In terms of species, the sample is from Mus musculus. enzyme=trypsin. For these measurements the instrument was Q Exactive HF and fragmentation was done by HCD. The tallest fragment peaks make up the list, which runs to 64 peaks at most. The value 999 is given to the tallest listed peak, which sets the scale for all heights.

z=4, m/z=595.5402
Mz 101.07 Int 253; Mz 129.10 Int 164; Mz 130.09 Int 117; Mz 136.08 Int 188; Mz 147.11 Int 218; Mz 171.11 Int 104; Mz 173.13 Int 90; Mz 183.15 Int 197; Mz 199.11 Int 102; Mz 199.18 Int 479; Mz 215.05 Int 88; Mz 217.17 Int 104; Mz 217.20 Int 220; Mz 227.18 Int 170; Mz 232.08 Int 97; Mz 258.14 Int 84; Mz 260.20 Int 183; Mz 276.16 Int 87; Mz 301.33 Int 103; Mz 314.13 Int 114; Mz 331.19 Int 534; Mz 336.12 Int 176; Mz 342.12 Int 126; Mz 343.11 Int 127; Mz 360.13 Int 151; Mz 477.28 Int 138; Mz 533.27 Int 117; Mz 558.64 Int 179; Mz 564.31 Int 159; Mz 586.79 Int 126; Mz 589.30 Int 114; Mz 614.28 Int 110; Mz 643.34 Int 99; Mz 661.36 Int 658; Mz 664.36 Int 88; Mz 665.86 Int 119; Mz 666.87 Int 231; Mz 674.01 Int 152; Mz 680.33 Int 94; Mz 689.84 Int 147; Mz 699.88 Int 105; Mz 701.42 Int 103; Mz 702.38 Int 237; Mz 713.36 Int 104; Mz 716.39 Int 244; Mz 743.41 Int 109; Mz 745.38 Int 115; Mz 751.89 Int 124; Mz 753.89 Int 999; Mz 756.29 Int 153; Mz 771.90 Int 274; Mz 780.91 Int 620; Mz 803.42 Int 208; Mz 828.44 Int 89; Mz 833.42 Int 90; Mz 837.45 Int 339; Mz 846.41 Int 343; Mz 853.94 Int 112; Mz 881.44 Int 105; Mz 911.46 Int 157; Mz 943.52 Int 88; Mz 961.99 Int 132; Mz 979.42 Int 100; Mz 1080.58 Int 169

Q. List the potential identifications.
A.
1) QCQPTDTVCASVRITDPSSSRK | 0.99

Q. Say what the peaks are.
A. a1 at 101.07, y1-H2O at 129.10, y1-NH3 at 130.09, y1 at 147.11, int. PT-CO at 171.11, int. PT at 199.11, b2-NH3 at 215.05, b2 at 232.08, int. ASV at 258.14, int. PTD at 314.13, y6++ at 331.19, b3-H2O at 342.12, b3-NH3 at 343.11, b3 at 360.13, y4 at 477.28, y5 at 564.31, y6 at 661.36, y12++ at 666.87, y19+++ at 674.01, y13++ at 702.38, y14-NH3++ at 745.38, y14++ at 753.89, b7-H2O at 756.29, y15++ at 803.42, y16++ at 853.94, y17++ at 911.46, y18++ at 961.99

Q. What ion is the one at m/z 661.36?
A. The ion observed at m/z 661.36 is y6. It represents the last 6 residues (PSSSRK), charge 1+.

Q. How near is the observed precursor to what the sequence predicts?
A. The deviation from the calculated m/z of 595.5402 is -0.1 ppm.

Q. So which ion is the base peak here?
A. The peak at m/z 753.89 is assigned to y14++, which represents the last 14 residues (CASVRITDPSSSRK), charge 2+.